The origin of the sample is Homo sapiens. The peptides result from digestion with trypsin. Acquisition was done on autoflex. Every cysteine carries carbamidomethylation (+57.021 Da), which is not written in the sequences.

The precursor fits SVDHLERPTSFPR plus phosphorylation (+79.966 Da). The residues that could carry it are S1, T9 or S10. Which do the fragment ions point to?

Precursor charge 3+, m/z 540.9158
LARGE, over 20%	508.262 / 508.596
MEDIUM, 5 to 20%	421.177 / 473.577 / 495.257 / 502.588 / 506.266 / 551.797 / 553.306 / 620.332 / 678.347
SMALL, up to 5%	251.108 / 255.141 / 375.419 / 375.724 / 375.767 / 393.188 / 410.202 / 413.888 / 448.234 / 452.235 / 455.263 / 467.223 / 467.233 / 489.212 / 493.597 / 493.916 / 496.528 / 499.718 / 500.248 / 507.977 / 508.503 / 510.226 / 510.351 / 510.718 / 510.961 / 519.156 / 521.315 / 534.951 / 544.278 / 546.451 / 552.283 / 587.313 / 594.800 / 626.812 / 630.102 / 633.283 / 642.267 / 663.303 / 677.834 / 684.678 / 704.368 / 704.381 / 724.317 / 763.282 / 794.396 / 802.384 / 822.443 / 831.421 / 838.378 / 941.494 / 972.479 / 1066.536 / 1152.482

y8^2+ at 495.257, y9^2+ at 551.797 and y10^2+ at 620.332: consistent with S1, not with T9. Putting the modification on S1 matches y4 at 506.266, y9^2+ at 551.797 and y10^2+ at 620.332; putting it on S10 does not. The site is S1, that is, S(ph)VDHLERPTSFPR.

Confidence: 0.99
Peak identities: 506.266 y4, 704.368 y6, 495.257 y8^2+, 551.797 y9^2+, 620.332 y10^2+, 413.888 y10^3+, 677.834 y11^2+, 519.156 b4, 255.141 y2-NH3, 972.479 y8-NH3, 421.177 b4-H3PO4, 663.303 b6-H3PO4, 410.202 b7-H3PO4^2+, 508.262 p-H3PO4^3+, 508.596 p-H3PO4^3+ 13C